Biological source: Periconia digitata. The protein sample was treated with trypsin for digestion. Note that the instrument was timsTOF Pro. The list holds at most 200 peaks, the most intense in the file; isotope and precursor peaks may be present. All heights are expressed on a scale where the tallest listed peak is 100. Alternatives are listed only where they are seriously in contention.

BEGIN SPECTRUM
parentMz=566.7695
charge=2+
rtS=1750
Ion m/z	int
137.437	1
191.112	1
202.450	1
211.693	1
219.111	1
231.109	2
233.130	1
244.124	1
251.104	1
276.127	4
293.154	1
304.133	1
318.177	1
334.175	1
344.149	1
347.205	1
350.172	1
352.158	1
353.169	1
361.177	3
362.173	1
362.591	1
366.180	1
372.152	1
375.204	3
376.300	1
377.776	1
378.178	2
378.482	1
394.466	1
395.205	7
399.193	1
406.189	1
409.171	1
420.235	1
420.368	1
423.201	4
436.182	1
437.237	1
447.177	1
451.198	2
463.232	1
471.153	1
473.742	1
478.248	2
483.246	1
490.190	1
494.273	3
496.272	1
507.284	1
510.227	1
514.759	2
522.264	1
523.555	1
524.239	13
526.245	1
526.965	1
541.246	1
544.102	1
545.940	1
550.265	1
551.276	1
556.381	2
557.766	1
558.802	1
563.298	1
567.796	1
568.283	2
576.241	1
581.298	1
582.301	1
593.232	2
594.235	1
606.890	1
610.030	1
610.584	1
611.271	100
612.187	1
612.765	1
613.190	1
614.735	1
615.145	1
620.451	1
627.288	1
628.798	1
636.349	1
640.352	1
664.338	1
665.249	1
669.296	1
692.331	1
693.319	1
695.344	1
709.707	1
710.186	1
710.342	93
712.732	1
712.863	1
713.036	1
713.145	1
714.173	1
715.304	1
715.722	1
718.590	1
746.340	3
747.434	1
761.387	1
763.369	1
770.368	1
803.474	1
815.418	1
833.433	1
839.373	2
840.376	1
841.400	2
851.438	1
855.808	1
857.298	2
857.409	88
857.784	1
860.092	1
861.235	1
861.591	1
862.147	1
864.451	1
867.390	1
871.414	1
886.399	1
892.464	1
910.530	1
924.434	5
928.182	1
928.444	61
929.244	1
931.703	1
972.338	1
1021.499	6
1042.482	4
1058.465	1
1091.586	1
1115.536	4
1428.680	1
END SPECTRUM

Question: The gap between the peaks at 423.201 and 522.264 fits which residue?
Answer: The distance between the peaks is 99.063, which fits the residue mass of valine (V), 99.068.

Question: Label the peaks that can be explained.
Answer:
611.271	y5
710.342	y6
857.409	y7
928.444	y8
524.239	y4
395.205	a4
276.127	b3
423.201	b4
494.273	a5
361.177	y3
557.766	precursor-H2O 2+
344.149	y3-NH3
219.111	int FA
318.177	int AFV
692.331	y6-H2O
334.175	int FVS
366.180	int FAF
522.264	b5
693.319	y6-NH3
1058.465	y9-NH3

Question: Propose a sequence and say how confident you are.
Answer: GFAFVSYADR
Estimated probability: 0.99

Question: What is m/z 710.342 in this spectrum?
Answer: The ion y6 gives the peak at m/z 710.342; it corresponds to the last 6 residues (VSYADR), charge 1+.

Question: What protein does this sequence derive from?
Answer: Eukaryotic translation initiation factor 3 subunit G (TIF35, A0A9W4UKA0), residues 241 to 250.

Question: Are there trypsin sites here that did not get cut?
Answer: No.